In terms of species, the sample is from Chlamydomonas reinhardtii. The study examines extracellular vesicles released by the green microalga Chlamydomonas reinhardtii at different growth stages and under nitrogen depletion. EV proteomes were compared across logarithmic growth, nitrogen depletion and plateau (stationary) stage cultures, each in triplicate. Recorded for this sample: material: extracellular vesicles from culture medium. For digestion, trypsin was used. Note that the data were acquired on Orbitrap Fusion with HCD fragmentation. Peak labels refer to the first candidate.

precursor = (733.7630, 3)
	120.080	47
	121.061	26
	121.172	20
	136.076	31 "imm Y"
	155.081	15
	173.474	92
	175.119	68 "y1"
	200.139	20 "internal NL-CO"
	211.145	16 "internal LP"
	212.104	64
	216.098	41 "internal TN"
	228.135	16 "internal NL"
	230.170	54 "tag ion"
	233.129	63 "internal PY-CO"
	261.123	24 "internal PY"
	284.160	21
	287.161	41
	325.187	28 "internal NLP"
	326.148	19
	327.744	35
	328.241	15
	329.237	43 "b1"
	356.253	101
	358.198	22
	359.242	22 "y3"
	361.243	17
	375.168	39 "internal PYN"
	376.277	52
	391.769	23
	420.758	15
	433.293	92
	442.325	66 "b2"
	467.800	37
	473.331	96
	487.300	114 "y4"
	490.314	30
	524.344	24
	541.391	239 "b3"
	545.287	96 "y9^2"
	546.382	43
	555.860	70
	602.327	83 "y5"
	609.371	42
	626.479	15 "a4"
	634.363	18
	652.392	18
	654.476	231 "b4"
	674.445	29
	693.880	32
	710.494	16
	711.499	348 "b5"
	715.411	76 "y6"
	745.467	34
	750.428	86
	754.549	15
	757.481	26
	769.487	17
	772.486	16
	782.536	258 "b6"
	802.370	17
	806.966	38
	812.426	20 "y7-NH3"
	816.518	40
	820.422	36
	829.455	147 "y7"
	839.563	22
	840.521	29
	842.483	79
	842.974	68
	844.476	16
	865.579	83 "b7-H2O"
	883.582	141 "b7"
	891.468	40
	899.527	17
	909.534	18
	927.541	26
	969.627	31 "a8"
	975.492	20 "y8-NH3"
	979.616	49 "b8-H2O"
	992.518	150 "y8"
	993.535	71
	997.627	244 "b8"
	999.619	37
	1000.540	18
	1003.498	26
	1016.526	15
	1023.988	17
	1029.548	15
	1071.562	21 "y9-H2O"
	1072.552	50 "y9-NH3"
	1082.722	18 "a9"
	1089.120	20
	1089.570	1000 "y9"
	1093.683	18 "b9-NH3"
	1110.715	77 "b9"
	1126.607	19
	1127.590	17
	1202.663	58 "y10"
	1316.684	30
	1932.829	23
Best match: [+229.1629]-VLVLGATNLPYNLDQAIR (0.99)
PTMs: a TMT 6/10/11-plex tag on the N-terminus
Molecular formula: C97[13C]4H168N25[15N]O28
Monoisotopic mass: 2198.2626 Da
Precursor error: +2.1 ppm
Share of listed intensity explained: 66%
Cleavages seen: 16 of 17
Organism: Chlamydomonas reinhardtii